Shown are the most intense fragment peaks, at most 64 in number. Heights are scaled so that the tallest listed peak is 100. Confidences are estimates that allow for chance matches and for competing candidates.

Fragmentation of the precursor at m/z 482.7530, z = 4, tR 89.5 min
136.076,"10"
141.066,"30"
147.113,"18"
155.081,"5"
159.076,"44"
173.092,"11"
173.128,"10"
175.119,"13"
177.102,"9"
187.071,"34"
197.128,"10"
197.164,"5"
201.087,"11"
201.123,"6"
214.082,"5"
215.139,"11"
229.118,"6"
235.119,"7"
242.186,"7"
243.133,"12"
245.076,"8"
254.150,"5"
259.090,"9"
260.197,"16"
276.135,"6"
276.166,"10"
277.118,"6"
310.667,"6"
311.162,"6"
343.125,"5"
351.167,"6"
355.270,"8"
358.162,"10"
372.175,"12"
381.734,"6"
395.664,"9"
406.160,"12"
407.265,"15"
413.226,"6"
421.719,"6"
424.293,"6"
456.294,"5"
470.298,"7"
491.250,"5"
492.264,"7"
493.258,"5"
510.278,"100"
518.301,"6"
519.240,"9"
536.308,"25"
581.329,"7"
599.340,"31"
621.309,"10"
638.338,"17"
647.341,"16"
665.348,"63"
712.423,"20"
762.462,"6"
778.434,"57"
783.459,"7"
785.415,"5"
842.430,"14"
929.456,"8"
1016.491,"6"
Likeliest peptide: KLIDEIAESSGFQPHTR
Match probability: 0.99
PTMs: none | Calculated monoisotopic mass: 1926.9799 Da | Bond coverage: 14 of 16
Identified fragments:
175.119 y1
242.186 b2
276.166 y2
310.667 y5-18^2
311.162 y5-17^2
355.270 b3
358.162 internal-IDE
413.226 y3
421.719 y7^2
470.298 b4
492.264 y4-18
510.278 y4
581.329 b5-18
599.340 b5
621.309 y5-17
638.338 y5
712.423 b6
783.459 b7
842.430 y7
929.456 y8
1016.491 y9
Further peaks fit a co-eluting peptide: GEIEEFLK, 2+, precursor 482.75. Ions: y1 147.113, b2 187.071, y2 260.197, y3 407.265, y4 536.308, y5 665.348, y6 778.434

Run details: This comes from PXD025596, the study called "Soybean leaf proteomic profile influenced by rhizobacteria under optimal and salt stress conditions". Source organism: Glycine max. For digestion, trypsin was used. The peptides were measured on Q Exactive HF.